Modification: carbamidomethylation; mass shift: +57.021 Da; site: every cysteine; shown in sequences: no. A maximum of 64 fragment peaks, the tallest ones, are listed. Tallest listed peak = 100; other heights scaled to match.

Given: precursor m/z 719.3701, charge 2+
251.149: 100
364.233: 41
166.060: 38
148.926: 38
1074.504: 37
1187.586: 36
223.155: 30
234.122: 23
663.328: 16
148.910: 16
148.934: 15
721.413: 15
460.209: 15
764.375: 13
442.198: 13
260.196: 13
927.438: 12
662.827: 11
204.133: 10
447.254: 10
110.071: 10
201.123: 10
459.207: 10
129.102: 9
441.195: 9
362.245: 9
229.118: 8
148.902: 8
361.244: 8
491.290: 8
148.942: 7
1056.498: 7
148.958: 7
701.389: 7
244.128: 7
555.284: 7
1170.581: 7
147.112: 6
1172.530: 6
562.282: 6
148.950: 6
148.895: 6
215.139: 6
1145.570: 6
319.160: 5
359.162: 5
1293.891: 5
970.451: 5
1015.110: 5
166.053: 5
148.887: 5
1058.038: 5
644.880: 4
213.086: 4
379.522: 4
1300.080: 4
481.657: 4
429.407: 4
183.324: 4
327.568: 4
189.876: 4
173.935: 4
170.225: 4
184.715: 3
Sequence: IHIFYTTDKDGK
Posterior probability: 99%
Alternatives: n/a
Modifications: none
Precursor mass error: -3.0 ppm
Intensity explained: 48%
Cleavages seen: 11 of 11
Neutral mass: 1436.726 Da
Order not fixed by the main ion series: none
Peak identities: {"251.15": "b2", "364.23": "b3", "1074.50": "y9", "1187.59": "y10", "223.16": "a2", "663.33": "y6", "764.38": "y7", "927.44": "y8", "662.83": "y11++", "204.13": "y2", "447.25": "y4", "110.07": "imm H", "129.10": "y1-H2O", "1056.50": "y9-H2O", "244.13": "int DK", "147.11": "y1", "562.28": "y5", "319.16": "y3"}

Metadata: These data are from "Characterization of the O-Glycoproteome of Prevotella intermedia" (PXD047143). Species: Prevotella intermedia ATCC 25611 = DSM 20706. Sample conditions: strain: ATCC 25611. Enzyme: trypsin. Acquisition was done on Orbitrap Fusion Lumos.